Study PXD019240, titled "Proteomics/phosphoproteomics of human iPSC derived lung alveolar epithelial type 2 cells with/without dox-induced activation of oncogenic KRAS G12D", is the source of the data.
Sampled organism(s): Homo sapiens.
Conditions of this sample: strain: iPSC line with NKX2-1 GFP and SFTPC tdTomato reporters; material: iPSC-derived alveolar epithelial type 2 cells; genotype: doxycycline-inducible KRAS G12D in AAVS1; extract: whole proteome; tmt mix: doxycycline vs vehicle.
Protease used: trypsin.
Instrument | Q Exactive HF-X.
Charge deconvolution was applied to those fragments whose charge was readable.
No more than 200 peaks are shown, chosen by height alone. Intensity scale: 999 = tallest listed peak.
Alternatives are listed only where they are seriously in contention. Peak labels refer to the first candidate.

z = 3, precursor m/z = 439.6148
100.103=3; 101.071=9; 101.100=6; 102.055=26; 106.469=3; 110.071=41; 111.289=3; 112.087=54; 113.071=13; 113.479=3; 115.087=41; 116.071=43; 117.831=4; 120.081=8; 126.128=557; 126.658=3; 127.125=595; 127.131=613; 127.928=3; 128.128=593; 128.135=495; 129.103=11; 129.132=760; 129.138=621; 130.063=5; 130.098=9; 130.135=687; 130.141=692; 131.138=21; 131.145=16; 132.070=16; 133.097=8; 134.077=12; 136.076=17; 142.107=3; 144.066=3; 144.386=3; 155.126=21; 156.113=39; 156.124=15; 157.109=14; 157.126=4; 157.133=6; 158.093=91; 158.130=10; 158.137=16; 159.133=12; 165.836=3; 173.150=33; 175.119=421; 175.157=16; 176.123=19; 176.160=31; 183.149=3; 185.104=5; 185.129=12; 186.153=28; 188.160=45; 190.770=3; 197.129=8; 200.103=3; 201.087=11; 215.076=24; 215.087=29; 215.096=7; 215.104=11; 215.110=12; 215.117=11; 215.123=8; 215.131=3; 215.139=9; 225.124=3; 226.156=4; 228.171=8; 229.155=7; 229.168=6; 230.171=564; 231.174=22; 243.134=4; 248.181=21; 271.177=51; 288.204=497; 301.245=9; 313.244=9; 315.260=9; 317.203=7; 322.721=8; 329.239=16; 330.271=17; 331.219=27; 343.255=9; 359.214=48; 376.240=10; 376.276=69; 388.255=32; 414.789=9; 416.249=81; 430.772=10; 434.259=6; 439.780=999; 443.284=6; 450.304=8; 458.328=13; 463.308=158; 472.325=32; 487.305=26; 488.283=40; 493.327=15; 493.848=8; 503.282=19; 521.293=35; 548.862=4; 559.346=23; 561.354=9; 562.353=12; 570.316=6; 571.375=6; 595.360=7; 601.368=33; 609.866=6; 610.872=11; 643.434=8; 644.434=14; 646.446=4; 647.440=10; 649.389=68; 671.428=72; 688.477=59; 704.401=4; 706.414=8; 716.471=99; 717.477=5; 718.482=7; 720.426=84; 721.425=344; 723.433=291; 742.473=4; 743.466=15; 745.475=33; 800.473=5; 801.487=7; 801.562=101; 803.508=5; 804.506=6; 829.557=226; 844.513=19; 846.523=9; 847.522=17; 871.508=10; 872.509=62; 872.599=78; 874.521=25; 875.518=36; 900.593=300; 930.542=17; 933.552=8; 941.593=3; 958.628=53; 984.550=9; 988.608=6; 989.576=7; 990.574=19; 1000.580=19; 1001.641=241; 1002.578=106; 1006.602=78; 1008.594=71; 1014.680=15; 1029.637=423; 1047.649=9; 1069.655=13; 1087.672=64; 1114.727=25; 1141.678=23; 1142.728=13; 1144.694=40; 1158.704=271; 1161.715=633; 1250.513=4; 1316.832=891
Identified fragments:
  175.119 y1
  288.204 y2
  488.283 y4
  601.368 y5
  958.628 y6
  359.214 b1
  716.471 b2
  829.557 b3
  900.593 b4
  1029.637 b5
  1142.728 b6
  157.109 y1-H2O
  158.093 y1-NH3
  271.177 y2-NH3
  941.593 y6-NH3
  331.219 a1
  688.477 a2
  801.562 a3
  872.599 a4
  1001.641 a5
  1114.727 a6
  1316.832 precursor
  671.428 int K(tmt)LAE
  102.055 imm. E
  112.087 imm. R-NH3
  230.171 cleaved tag
  126.128 reporter
  127.125 reporter
  127.131 reporter
  128.128 reporter
  128.135 reporter
  129.132 reporter
  129.138 reporter
  130.135 reporter
  130.141 reporter
  131.138 reporter
  131.145 reporter
  176.123 y1 M+1
  231.174 cleaved tag M+1
  717.477 b2 M+1
Assignment: (tmt)-EK(tmt)LAELR
Reliability: 0.99
Runners-up: none
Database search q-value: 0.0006
Organism: Homo sapiens
Neutral mass: 1315.823 Da
Residues the ladder does not order: none